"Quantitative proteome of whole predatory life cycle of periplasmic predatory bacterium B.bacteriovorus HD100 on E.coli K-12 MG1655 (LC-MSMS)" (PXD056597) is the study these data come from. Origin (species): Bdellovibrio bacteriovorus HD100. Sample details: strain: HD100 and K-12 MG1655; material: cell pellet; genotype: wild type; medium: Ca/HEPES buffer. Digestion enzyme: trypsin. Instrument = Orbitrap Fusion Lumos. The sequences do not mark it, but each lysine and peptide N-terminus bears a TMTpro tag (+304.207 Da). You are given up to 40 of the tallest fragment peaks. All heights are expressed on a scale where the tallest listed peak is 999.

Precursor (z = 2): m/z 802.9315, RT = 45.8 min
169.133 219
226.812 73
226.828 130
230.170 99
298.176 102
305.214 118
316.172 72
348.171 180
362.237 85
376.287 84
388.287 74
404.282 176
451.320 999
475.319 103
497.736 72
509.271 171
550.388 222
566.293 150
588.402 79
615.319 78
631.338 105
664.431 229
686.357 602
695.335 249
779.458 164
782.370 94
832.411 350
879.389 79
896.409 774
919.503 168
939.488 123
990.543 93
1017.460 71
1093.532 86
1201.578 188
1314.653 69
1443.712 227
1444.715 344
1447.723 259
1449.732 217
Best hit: VAITDDAPSQQR - probable, 90%
Modifications: only the fixed ones; Intensity explained: 23%; Cleavages seen: 5 of 11; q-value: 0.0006; Protein: Glutathionylspermidine synthase pre-ATP-grasp-like domain-containing protein (Bd3526, Q6MHL5); Measured neutral mass: 1603.848 Da; Order not shown by the fragments: T4-D6, P8-R12
Peak annotations: 615.319 y5+, 686.357 y6+, 1017.460 y9+, 1201.578 y11+, 404.282 b1+, 475.319 b2+, 588.402 b3+, 919.503 b6+, 990.543 b7+, 376.287 a1+, 305.214 whole tag